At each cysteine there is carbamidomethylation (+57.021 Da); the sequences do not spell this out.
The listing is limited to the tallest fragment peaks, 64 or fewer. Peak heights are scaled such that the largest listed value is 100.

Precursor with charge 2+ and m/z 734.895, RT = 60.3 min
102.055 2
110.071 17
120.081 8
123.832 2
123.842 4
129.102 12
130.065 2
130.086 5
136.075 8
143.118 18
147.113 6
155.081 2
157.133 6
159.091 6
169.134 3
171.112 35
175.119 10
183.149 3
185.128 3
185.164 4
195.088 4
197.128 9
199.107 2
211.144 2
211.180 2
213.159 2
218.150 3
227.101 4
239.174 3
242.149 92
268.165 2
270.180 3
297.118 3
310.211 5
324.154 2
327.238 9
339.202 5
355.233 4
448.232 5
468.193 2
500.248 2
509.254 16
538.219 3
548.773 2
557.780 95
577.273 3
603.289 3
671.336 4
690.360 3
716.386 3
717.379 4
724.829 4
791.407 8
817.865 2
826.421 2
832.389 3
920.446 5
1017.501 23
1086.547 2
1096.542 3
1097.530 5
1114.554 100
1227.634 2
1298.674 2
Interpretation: GIALPPETLELCR
P(correct): 0.99
Other possibilities: -
Modifications: only the fixed ones
Molecular formula: C64H109N17O20S
Calculated mass: 1467.7756 Da
Order taken from the database: G1-I2, L11-C12
Annotated peaks: {"102.055": "imm E", "143.118": "a2", "157.133": "internal IA-CO", "171.112": "b2", "175.119": "y1", "183.149": "internal LP-CO", "185.128": "internal IA", "199.107": "internal PE-CO", "211.144": "internal LP", "227.101": "internal PE", "242.149": "b3", "324.154": "internal PPE", "327.238": "a4", "355.233": "b4", "448.232": "y3", "500.248": "y8-H2O 2+", "509.254": "y8 2+", "548.773": "y9-H2O 2+", "557.780": "y9 2+", "577.273": "y4", "690.360": "y5", "791.407": "y6", "920.446": "y7", "1017.501": "y8", "1096.542": "y9-H2O", "1097.530": "y9-NH3", "1114.554": "y9", "1227.634": "y10", "1298.674": "y11"}

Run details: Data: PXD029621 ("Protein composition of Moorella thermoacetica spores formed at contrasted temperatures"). The sample was prepared from Moorella thermoacetica ATCC 39073. Sample conditions: strain: ATCC 39073; material: spores; treatment: sporulation at 55 °C; medium: meat liver agar; extract: total spore protein extract. Protein digestion was performed with trypsin. Recorded with HCD fragmentation (instrument: Exactive Plus).